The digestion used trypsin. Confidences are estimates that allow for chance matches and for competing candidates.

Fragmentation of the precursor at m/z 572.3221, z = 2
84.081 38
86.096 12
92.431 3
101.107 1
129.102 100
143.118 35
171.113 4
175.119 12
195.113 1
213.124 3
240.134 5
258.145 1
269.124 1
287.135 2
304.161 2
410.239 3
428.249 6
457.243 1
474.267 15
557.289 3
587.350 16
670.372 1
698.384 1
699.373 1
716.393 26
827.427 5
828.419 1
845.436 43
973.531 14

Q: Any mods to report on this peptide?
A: The answer is no.

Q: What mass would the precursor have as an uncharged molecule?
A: 1142.630 Da, where the mass equals 2 times (m/z − 1.00728).

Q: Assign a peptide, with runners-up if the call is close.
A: GIKEELGLER (high)

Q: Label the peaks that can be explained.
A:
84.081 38 imm(K-NH3)
86.096 12 imm(L/I)
92.431 3 unassigned
101.107 1 imm(K)
129.102 100 unassigned
143.118 35 a2
171.113 4 b2
175.119 12 y1
195.113 1 unassigned
213.124 3 unassigned
240.134 5 int KE-H2O
258.145 1 int KE
269.124 1 unassigned
287.135 2 y2-NH3
304.161 2 y2
410.239 3 b4-H2O
428.249 6 b4
457.243 1 y4-NH3
474.267 15 y4
557.289 3 b5
587.350 16 y5
670.372 1 b6
698.384 1 y6-H2O
699.373 1 y6-NH3
716.393 26 y6
827.427 5 y7-H2O
828.419 1 unassigned
845.436 43 y7
973.531 14 y8

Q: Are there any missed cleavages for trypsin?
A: 1: after K3.